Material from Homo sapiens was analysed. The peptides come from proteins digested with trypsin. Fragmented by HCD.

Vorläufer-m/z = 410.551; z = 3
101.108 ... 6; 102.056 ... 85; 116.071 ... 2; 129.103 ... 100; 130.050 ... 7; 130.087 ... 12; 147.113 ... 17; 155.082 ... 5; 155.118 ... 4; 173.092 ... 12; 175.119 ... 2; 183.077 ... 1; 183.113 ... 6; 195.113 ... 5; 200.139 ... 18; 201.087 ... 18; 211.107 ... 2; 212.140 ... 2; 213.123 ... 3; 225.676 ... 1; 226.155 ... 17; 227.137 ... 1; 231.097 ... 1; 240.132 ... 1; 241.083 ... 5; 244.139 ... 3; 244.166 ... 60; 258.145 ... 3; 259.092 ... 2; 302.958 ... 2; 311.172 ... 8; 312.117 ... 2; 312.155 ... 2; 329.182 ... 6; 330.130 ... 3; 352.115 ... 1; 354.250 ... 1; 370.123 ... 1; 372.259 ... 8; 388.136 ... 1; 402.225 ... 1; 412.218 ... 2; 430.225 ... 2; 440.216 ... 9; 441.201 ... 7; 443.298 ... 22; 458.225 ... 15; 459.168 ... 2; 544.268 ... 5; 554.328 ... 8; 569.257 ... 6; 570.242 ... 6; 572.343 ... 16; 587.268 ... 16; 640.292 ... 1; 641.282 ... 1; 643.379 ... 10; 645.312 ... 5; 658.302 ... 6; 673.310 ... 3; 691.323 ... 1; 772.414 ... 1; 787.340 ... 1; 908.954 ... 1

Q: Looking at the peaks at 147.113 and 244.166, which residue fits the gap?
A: The gap comes to 97.053. The residue that fits is proline (P), residue mass 97.053.

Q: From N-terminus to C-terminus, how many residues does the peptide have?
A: Residue count: 11.

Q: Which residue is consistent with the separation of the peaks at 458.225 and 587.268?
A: Difference 129.043, in line with glutamate (E) (residue mass 129.043).

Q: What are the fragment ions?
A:
147.113 y1
244.166 y2
372.259 y3
443.298 y4
572.343 y5
643.379 y6
772.414 y7
200.139 b2
329.182 b3
458.225 b4
587.268 b5
658.302 b6
787.340 b7
129.103 y1-H2O
130.087 y1-NH3
226.155 y2-H2O
227.137 y2-NH3
354.250 y3-H2O
554.328 y5-H2O
183.113 b2-NH3
311.172 b3-H2O
312.155 b3-NH3
440.216 b4-H2O
441.201 b4-NH3
569.257 b5-H2O
570.242 b5-NH3
640.292 b6-H2O
641.282 b6-NH3
101.108 a1
173.092 internal AE-CO
183.077 internal AE-H2O
201.087 internal AE
231.097 internal EE-CO
241.083 internal EE-H2O
259.092 internal EE
312.117 internal AEE-H2O
330.130 internal AEE
370.123 internal EEE-H2O
388.136 internal EEE
102.056 E immonium

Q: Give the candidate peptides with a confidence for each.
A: KAEEEAEAKPK - 99%

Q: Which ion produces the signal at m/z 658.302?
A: The peak at m/z 658.302 is b6: the first 6 residues (KAEEEA), charge 1+.